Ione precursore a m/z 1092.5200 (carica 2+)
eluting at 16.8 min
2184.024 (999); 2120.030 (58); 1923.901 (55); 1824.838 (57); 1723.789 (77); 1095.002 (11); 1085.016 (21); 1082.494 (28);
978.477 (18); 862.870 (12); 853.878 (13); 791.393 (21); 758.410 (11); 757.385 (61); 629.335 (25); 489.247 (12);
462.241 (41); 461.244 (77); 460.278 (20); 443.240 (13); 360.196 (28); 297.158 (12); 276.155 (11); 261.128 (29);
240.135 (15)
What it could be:
  LM(+15.99)VTPAQGYSNSQAMEALEK, 0.90
Molecular formula: C92H150N24O33S2; Calculated mass: 2183.0239 Da; Precursor mass error: +0.7 ppm; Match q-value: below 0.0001; Taxon: Akkermansia muciniphila; Order not fixed by the main ion series: L1-M2, P5-A6, G8-Q13, A14-E16, A17-L18, E19-K20
Fragment annotation: 261.128 is b(2), 276.155 is y(2), 297.158 is int. PAQ, 360.196 is b(3), 443.240 is b(4)-H2O, 460.278 is y(4), 461.244 is b(4), 629.335 is b(6), 757.385 is b(7), 791.393 is y(7), 853.878 is y(16)-NH3++, 1723.789 is y(16), 1824.838 is y(17), 1923.901 is y(18), 2184.024 is prec

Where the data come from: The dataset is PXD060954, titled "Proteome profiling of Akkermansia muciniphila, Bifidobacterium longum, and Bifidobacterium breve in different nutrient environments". The sample was prepared from Akkermansia muciniphila ATCC BAA-835. Sample details: strain: ATCC BAA-835; treatment: monoculture; medium: BHI base medium; material: cell pellet; time: 24 h. The proteins were cleaved with trypsin. The data come from timsTOF Pro.